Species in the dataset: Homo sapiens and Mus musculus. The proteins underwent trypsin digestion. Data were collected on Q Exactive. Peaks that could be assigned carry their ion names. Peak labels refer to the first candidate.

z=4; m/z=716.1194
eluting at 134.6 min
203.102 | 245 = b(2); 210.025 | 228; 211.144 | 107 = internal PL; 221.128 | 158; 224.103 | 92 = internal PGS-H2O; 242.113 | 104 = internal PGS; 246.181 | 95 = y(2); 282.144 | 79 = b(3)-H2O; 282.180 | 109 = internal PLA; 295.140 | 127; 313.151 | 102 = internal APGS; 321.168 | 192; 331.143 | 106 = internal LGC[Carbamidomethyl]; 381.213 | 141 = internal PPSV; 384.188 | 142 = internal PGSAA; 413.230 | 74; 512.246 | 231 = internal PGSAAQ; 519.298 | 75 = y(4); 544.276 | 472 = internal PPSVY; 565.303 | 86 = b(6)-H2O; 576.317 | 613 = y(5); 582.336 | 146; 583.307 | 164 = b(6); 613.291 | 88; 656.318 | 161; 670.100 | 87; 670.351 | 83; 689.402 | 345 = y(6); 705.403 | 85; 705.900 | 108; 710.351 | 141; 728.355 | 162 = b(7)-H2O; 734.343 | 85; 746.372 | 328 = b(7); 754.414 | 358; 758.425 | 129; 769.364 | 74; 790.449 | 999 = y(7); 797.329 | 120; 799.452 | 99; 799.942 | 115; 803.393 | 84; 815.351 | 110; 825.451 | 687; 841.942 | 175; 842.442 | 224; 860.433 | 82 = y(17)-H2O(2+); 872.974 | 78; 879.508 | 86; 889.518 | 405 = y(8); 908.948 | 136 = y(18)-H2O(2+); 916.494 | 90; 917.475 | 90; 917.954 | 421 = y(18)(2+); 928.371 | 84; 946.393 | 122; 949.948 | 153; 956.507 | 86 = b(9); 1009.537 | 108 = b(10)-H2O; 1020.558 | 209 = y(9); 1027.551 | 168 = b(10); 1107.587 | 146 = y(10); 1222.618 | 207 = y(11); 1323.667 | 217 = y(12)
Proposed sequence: TTPPSVYPLAPGSAAQTN[Deamidated]SMVTLGC[Carbamidomethyl]LVK [0.98]
Calculated monoisotopic mass: 2860.4351 Da | Precursor error: +4.7 ppm | Share of listed intensity explained: 60% | Cleavages seen: 15 of 27 | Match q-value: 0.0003 | Observed mass: 2860.448 Da | Order not fixed by the main ion series: P3-V6, P8-L9, P11-Q16, C25-L26, V27-K28